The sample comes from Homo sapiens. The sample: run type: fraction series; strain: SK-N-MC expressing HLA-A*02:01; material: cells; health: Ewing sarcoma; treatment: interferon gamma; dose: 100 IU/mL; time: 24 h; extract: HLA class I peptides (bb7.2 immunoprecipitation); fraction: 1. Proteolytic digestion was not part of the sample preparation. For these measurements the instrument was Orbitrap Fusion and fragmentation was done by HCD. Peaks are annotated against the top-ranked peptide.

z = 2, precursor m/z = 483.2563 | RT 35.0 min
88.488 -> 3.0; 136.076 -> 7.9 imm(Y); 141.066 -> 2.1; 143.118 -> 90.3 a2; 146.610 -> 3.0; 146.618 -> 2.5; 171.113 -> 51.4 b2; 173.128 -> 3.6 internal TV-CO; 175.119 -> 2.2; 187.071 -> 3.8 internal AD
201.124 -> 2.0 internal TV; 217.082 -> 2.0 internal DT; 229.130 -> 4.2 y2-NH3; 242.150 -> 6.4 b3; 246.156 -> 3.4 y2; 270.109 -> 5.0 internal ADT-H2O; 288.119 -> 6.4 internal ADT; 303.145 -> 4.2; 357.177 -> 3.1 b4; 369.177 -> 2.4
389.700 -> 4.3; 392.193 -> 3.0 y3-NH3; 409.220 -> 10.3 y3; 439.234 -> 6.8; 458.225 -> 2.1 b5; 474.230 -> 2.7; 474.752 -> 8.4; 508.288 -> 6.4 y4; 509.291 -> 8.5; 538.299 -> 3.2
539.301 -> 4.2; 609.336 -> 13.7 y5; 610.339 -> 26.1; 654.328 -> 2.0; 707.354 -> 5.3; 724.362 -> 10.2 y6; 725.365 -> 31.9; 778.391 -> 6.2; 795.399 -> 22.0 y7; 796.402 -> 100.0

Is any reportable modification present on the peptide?
None to report.

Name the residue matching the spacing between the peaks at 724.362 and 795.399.
Here the gap is 71.037, a match for alanine (A) with its residue mass of 71.037.

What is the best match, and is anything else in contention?
AVADTVYRA
Chance of being right: 99%

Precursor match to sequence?
The calculated value is m/z 483.2562, and the resulting error is +0.3 ppm.

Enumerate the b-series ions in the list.
b2, b3, b4 and b5.